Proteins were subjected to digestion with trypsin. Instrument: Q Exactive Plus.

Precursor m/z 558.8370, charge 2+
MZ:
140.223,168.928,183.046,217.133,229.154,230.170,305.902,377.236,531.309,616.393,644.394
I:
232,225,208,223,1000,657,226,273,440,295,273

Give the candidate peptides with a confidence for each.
{"[+229.1629]-FPGIPFPL": 0.99}

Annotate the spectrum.
229.154 = y2 | 377.236 = b1 | 531.309 = b3 | 644.394 = b4 | 230.170 = whole tag